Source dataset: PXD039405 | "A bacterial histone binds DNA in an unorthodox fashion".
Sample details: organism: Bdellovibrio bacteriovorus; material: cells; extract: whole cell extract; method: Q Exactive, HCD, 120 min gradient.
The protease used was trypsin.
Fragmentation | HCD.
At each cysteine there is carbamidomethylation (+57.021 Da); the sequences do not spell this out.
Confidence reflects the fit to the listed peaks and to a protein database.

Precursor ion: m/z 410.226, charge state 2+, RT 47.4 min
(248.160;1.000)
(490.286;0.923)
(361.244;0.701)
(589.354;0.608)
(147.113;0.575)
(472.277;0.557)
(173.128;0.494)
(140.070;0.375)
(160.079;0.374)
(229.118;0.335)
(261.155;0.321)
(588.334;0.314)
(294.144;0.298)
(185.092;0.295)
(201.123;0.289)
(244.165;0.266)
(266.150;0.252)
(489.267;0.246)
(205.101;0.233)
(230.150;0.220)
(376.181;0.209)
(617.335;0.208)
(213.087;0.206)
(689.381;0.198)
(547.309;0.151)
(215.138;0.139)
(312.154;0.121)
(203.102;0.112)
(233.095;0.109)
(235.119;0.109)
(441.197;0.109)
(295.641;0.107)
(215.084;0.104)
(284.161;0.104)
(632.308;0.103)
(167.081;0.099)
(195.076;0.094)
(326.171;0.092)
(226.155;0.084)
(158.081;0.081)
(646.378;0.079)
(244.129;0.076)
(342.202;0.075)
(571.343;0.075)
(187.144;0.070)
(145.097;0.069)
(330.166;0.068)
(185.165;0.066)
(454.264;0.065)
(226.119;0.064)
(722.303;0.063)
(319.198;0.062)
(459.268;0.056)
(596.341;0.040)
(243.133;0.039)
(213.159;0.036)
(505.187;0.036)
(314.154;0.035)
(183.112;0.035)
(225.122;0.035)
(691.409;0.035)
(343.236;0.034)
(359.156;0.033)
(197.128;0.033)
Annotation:
m/z 147.11: y1
m/z 248.16: y2
m/z 361.24: y3
m/z 490.29: y4
m/z 589.35: y5
m/z 330.17: b3
m/z 230.15: y2-H2O
m/z 343.24: y3-H2O
m/z 472.28: y4-H2O
m/z 571.34: y5-H2O
m/z 213.09: b2-H2O
m/z 312.15: b3-H2O
m/z 441.20: b4-H2O
m/z 203.10: a2
m/z 173.13: int(TV-CO)
m/z 183.11: int(TV-H2O)
m/z 187.14: int(LT-CO)
m/z 197.13: int(LT-H2O)
m/z 201.12: int(TV)
m/z 215.14: int(LT)
m/z 225.12: int(EL-H2O)
m/z 229.12: int(VE)
m/z 243.13: int(EL)
m/z 342.20: int(VEL)
First choice: ETVELTK (near certain, 98%)
Mods: none
Theoretical neutral mass: 818.4385 Da
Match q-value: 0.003
Residues whose order the peaks leave open: E1-T2
Likely interfering peptide: MTVIDNK (2+), giving b2 233.10, y2 261.16, y3 376.18, y4 489.27, y5 588.33, y6 689.38